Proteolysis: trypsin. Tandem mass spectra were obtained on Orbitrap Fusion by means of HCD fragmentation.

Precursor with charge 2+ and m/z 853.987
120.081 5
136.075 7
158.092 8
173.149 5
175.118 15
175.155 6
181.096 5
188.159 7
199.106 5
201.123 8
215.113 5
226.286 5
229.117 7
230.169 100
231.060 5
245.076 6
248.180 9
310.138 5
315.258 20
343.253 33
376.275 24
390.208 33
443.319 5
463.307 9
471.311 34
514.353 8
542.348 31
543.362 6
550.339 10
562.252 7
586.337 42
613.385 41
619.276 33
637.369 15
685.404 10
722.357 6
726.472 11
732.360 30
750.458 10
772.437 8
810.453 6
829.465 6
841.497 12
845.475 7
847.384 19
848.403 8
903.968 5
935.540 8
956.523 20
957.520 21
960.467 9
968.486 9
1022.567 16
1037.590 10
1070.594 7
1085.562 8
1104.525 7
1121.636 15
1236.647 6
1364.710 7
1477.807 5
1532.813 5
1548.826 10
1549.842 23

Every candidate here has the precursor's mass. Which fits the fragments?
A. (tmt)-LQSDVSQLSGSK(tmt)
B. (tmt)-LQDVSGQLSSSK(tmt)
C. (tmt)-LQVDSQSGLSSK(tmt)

Select B ((tmt)-LQDVSGQLSSSK(tmt)). Number of matched b and y ions: 8 for A, 18 for B and 11 for C.

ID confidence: secure, 99%
Peaks accounted for: 230.169 (tag ion); 315.258 (a1); 343.253 (b1); 376.275 (y1); 443.319 (a2); 463.307 (y2); 471.311 (b2); 550.339 (y3); 586.337 (b3); 637.369 (y4); 685.404 (b4); 750.458 (y5); 772.437 (b5); 829.465 (b6); 845.475 (p-17^2); 935.540 (y7); 957.520 (b7); 1022.567 (y8); 1070.594 (b8); 1121.636 (y9); 1236.647 (y10); 1364.710 (y11)